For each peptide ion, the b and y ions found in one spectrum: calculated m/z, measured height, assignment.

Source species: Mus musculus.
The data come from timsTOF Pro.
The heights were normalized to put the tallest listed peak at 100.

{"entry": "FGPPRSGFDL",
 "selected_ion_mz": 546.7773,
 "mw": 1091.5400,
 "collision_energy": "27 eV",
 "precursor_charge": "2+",
 "mz": [302.15, 399.20, 538.25, 555.30, 642.34, 694.35, 699.36, 791.40, 846.43, 888.46, 945.48, 961.45],
 "relInt": [22, 19, 11, 31, 21, 26, 39, 100, 48, 44, 28, 44],
 "annotation": ["b3", "b4", "y5", "b5", "b6", "y6", "b7", "y7", "b8", "y8", "y9", "b9"]}

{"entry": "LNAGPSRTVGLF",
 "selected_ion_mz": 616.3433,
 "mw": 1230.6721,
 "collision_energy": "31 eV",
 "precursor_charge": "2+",
 "mz": [299.17, 692.41, 696.38, 779.44, 797.43, 876.49, 896.49, 933.52, 953.52, 1004.55, 1066.60],
 "relInt": [91, 88, 48, 58, 32, 78, 80, 100, 87, 81, 90],
 "annotation": ["b3", "y6", "b7", "y7", "b8", "y8", "b9", "y9", "b10", "y10", "b11"]}

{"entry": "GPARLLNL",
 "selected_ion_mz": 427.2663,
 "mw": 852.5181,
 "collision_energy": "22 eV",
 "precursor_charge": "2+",
 "mz": [359.23, 382.22, 472.31, 495.30, 608.39, 628.41, 699.45, 722.43, 796.50],
 "relInt": [26, 16, 27, 68, 73, 17, 76, 100, 13],
 "annotation": ["y3", "b4", "y4", "b5", "b6", "y5", "y6", "b7", "y7"]}

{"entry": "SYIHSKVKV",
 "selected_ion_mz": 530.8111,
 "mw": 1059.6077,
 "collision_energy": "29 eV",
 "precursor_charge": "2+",
 "mz": [345.25, 473.34, 501.25, 560.38, 588.28, 697.44, 716.37, 810.52, 815.44, 943.54],
 "relInt": [38, 52, 34, 42, 7, 100, 59, 64, 34, 5],
 "annotation": ["y3", "y4", "b4", "y5", "b5", "y6", "b6", "y7", "b7", "b8"]}

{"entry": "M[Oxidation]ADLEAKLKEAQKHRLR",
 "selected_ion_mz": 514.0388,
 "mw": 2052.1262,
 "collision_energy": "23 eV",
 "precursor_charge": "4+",
 "mz": [388.19, 447.19, 454.78, 519.30, 583.35, 639.89, 647.27, 709.46, 775.37, 803.98, 1037.60],
 "relInt": [73, 39, 75, 56, 86, 100, 63, 39, 30, 41, 22],
 "annotation": ["b7^2+", "b4", "y7^2+", "y8^2+", "y9^2+", "y10^2+", "b6", "y5", "b7", "y13^2+", "y8"]}

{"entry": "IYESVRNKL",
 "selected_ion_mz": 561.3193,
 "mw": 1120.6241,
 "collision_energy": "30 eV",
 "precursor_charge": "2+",
 "mz": [374.24, 406.20, 493.23, 530.34, 629.41, 716.44, 748.40, 845.48, 862.44, 990.54, 1008.55],
 "relInt": [20, 21, 13, 31, 18, 51, 10, 100, 16, 3, 26],
 "annotation": ["y3", "b3", "b4", "y4", "y5", "y6", "b6", "y7", "b7", "b8", "y8"]}

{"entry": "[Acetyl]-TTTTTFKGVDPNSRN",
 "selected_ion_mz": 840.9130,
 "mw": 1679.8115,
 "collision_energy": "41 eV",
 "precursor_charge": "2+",
 "mz": [346.16, 447.21, 587.29, 702.32, 801.38, 823.42, 858.41, 880.44, 979.51, 986.50, 1094.54],
 "relInt": [70, 15, 100, 25, 16, 41, 33, 39, 26, 32, 31],
 "annotation": ["b3", "b4", "y5", "y6", "y7", "b7", "y8", "b8", "b9", "y9", "b10"]}

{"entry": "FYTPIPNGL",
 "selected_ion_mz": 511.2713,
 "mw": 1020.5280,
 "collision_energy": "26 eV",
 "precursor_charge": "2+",
 "mz": [303.17, 311.14, 400.22, 412.19, 509.24, 610.36, 622.32, 711.40, 719.38, 833.42, 890.44],
 "relInt": [53, 71, 100, 71, 55, 36, 37, 53, 41, 38, 46],
 "annotation": ["y3", "b2", "y4", "b3", "b4", "y6", "b5", "y7", "b6", "b7", "b8"]}

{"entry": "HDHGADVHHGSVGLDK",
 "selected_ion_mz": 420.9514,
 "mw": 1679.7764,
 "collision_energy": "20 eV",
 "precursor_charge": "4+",
 "mz": [317.12, 375.22, 390.15, 406.72, 432.25, 435.19, 447.17, 475.25, 503.72, 518.21, 524.78, 531.31, 532.23, 575.74, 582.29, 617.81, 618.35, 625.28, 633.24, 646.32, 653.79, 675.37, 710.33, 732.31, 812.43, 869.36, 949.48],
 "relInt": [48, 28, 34, 100, 29, 36, 20, 31, 34, 29, 33, 25, 49, 85, 75, 13, 43, 33, 22, 48, 70, 92, 62, 81, 19, 16, 19],
 "annotation": ["b6^2+", "y3", "b3", "y8^2+", "y4", "b8^2+", "b4", "y9^2+", "b9^2+", "b5", "y10^2+", "y5", "b10^2+", "b11^2+", "y11^2+", "y12^2+", "y6", "b12^2+", "b6", "y13^2+", "b13^2+", "y7", "b14^2+", "b7", "y8", "b8", "y9"]}